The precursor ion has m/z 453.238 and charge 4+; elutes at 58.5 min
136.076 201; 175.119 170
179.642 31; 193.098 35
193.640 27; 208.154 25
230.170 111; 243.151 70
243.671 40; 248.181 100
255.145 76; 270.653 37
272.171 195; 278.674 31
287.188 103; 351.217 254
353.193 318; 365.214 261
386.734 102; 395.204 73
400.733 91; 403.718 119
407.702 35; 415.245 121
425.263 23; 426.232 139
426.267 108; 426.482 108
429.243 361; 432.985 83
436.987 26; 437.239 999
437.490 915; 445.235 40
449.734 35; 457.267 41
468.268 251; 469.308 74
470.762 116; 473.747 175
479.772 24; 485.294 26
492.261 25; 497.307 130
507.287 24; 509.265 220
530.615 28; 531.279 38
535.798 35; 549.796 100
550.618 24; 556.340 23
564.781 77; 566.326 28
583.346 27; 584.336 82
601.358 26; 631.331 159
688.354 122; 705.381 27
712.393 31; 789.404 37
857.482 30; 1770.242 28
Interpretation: [TMT6plex]-RGASQAGM[Oxidation]TGYGRPR 0.99
Share of listed intensity explained: 67%
From protein: Transgelin (TAGLN, Q01995)
Precursor neutral mass: 1808.923 Da
Cleavage: one end was not made by the enzyme
Peak annotations: 136.076 is imm. Y; 175.119 is y1; 193.640 is b1++; 230.170 is whole tag; 243.151 is y4++; 255.145 is y2-NH3; 272.171 is y2; 353.193 is y6++; 365.214 is b5++; 395.204 is y7-NH3++; 400.733 is b6++; 403.718 is y7++; 426.267 is b2-NH3; 429.243 is b7++; 437.239 is parent-CH4SO++++; 437.490 is parent-CH4SO++++ isotope; 468.268 is y4-NH3; 485.294 is y4; 497.307 is b3-NH3; 583.346 is b4-H2O; 584.336 is b4-NH3; 601.358 is b4; 631.331 is y5-NH3; 688.354 is y6-NH3; 705.381 is y6; 712.393 is b5-NH3; 789.404 is y7-NH3; 857.482 is b7

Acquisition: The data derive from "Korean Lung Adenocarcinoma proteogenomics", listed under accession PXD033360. Species of origin: Homo sapiens. Sample details: material: lung tissue; clinical group: never-smoker lung adenocarcinoma without EGFR or ALK alteration; extract: tryptic peptides, high-pH reversed-phase fraction, global proteome; fraction: 19. Protease used: trypsin. Spectra from Q Exactive, fragmentation method HCD.